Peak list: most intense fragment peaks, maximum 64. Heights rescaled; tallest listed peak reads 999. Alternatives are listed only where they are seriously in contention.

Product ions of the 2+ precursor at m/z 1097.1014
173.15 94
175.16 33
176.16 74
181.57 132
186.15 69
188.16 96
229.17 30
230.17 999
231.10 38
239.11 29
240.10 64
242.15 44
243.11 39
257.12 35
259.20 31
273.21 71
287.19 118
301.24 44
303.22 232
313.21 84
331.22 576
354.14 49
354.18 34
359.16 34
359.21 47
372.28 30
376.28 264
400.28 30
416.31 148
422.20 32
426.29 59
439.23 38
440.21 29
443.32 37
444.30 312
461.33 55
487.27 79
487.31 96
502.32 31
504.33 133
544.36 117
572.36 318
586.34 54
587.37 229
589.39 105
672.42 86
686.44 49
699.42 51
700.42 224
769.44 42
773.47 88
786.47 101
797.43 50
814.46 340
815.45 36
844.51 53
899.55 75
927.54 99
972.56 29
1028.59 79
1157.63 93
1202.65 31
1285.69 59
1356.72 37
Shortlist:
- [+229.1629]-TIQQNITEQASVM[+15.9949]QK[+229.1629]	0.99
Mods: a TMT 6/10/11-plex tag on the N-terminus, oxidation on M13 and a TMT 6/10/11-plex tag on K15 | Calculated monoisotopic mass: 2192.1877 Da | Mass error: +0.3 ppm | Intensity explained: 75% | Backbone bonds with an ion: 12 of 14 | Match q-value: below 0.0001 | From protein: Deubiquitinating protein VCPIP1 (Vcpip1, Q8CDG3) | Protein's organism: Mus musculus | Precursor neutral mass: 2192.188 Da | Stretches of unproven order: S11-M13
Fragment ions:
173.15 94 n/a
175.16 33 n/a
176.16 74 n/a
181.57 132 n/a
186.15 69 n/a
188.16 96 n/a
229.17 30 n/a
230.17 999 cleaved tag
231.10 38 TE internal
239.11 29 n/a
240.10 64 n/a
242.15 44 IQ internal
243.11 39 QN internal
257.12 35 QQ internal
259.20 31 n/a
273.21 71 n/a
287.19 118 n/a
301.24 44 n/a
303.22 232 a1
313.21 84 n/a
331.22 576 b1
354.14 49 n/a
354.18 34 n/a
359.16 34 TEQ internal
359.21 47 n/a
372.28 30 n/a
376.28 264 y1
400.28 30 n/a
416.31 148 a2
422.20 32 n/a
426.29 59 b2-H2O
439.23 38 n/a
440.21 29 n/a
443.32 37 n/a
444.30 312 b2
461.33 55 n/a
487.27 79 n/a
487.31 96 y2-NH3
502.32 31 n/a
504.33 133 y2
544.36 117 a3
572.36 318 b3
586.34 54 n/a
587.37 229 y3-CH4SO
589.39 105 n/a
672.42 86 a4
686.44 49 y4-CH4SO
699.42 51 n/a
700.42 224 b4
769.44 42 n/a
773.47 88 y5-CH4SO
786.47 101 a5
797.43 50 b5-NH3
814.46 340 b5
815.45 36 n/a
844.51 53 y6-CH4SO
899.55 75 a6
927.54 99 b6
972.56 29 y7-CH4SO
1028.59 79 b7
1157.63 93 b8
1202.65 31 y9-CH4SO
1285.69 59 b9
1356.72 37 b10

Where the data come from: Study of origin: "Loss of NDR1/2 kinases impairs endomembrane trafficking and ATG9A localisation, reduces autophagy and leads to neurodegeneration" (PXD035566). Sample source (organism): Mus musculus. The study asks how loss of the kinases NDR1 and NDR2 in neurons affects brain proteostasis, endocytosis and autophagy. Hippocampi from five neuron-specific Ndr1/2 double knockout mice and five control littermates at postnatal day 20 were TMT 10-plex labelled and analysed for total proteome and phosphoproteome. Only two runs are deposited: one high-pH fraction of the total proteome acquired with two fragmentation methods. Recorded for this sample: strain: C57BL/6J background; material: hippocampus; time: postnatal day 20; extract: total proteome (phospho-enrichment flow-through), high-pH reversed-phase fraction; tmt mix: 5 control and 5 Ndr1/2 double knockout hippocampi; fraction: high-pH fraction 4. Enzyme used for proteolysis: trypsin. MS instrument: Orbitrap Eclipse | fragmentation: HCD.